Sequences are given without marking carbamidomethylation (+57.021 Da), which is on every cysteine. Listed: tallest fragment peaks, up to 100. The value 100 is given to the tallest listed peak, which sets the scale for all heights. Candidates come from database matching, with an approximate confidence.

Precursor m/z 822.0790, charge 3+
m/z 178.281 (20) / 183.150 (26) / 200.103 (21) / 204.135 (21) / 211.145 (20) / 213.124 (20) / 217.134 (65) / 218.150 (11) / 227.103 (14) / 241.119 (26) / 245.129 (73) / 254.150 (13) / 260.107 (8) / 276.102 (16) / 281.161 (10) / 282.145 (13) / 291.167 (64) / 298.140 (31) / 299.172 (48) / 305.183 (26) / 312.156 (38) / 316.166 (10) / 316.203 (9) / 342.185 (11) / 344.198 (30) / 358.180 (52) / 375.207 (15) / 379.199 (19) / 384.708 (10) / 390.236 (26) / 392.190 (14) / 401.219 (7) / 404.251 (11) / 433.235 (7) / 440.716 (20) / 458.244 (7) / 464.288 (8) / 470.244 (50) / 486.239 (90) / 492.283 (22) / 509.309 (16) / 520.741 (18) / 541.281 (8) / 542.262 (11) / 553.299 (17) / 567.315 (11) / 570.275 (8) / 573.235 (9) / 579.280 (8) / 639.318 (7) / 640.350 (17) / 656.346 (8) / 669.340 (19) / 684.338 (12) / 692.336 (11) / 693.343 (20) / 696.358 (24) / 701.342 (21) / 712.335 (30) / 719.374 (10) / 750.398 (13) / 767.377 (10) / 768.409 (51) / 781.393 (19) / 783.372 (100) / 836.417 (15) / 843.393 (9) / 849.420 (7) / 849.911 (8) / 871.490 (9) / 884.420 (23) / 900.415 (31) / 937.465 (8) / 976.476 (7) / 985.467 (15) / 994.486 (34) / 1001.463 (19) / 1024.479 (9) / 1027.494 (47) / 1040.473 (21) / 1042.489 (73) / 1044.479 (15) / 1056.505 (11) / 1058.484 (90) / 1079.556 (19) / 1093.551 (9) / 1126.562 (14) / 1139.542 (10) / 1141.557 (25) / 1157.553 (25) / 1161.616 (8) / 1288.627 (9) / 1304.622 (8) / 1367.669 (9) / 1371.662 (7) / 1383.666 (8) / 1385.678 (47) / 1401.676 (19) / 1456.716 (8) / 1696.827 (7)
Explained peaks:
- 200.103: b2
- 218.150: y2
- 281.161: b3-H2O
- 282.145: b3-NH3
- 299.172: b3
- 305.183: y3
- 342.185: internal PLM
- 379.199: b4-NH3
- 404.251: y4
- 470.244: internal PLMQ
- 492.283: b5-NH3
- 509.309: b5
- 520.741: y10-H2O(2+)
- 567.315: y5
- 570.275: y11-H2O(2+)
- 579.280: y11(2+)
- 640.350: b6
- 696.358: y6
- 750.398: b7-H2O
- 768.409: b7
- 836.417: y8-CH4SO
- 843.393: y7
- 900.415: y8
- 937.465: y9-CH4SO
- 994.486: y10-CH4SO
- 1001.463: y9
- 1040.473: y10-H2O
- 1058.484: y10
- 1079.556: b10-H2O
- 1093.551: y11-CH4SO
- 1139.542: y11-H2O
- 1157.553: y11
Best hit: QAVPLMQLESPIVGTGM[Oxidation]EYVSAK
ID confidence: fairly high, 85%
Modifications: oxidation on M17

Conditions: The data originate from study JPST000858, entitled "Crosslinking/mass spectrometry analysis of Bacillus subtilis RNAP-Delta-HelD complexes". Recorded for this sample: organism: Bacillus subtilis; material: purified RNA polymerase complex; genotype: RNAP from helD and rpoE (delta) deletion strain; treatment: HelD added; extract: SEC-enriched crosslinked peptides; fraction: SEC fraction 6. The digest was prepared with trypsin. Instrument for these spectra: Orbitrap Fusion Lumos.